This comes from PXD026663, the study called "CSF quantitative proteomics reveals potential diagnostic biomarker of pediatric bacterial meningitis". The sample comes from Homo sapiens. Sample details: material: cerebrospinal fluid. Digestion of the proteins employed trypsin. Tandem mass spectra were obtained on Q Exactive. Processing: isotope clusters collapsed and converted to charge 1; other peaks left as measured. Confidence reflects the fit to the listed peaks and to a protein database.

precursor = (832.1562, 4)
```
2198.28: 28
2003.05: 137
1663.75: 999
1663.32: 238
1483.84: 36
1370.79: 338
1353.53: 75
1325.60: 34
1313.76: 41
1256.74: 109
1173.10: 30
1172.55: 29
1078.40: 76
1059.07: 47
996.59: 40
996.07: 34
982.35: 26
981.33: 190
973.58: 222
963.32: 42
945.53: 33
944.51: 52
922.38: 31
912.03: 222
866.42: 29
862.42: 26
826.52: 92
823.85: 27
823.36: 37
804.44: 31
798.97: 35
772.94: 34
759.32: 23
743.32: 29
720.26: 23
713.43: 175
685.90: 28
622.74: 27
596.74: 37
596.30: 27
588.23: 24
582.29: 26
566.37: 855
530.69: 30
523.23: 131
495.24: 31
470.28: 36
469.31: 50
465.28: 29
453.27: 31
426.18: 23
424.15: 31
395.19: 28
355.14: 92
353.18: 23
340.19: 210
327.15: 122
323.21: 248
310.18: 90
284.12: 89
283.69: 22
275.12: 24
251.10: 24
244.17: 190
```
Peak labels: [(244.17, "y2"), (469.31, "y4"), (566.37, "y5"), (283.69, "y5^2"), (713.43, "y6"), (826.52, "y7"), (973.58, "y8"), (1256.74, "y11"), (1313.76, "y12"), (1370.79, "y13"), (685.90, "y13^2"), (1483.84, "y14"), (798.97, "y15^2"), (912.03, "y17^2"), (996.07, "y19^2"), (720.26, "b6"), (981.33, "b8"), (1078.40, "b9"), (588.23, "b10^2"), (963.32, "b8-H2O"), (530.69, "b9-H2O^2"), (323.21, "int PPK"), (340.19, "int PEL"), (355.14, "int C[+57.0215]PP"), (395.19, "int PAPE"), (453.27, "int PELL"), (470.28, "int FPPK"), (523.23, "int PPC[+57.0215]PA")]
Candidate: SC[+47.9847]DKTHTC[+57.0215]PPC[+57.0215]PAPELLGGPSVFLFPPKPK
Estimated confidence: 0.75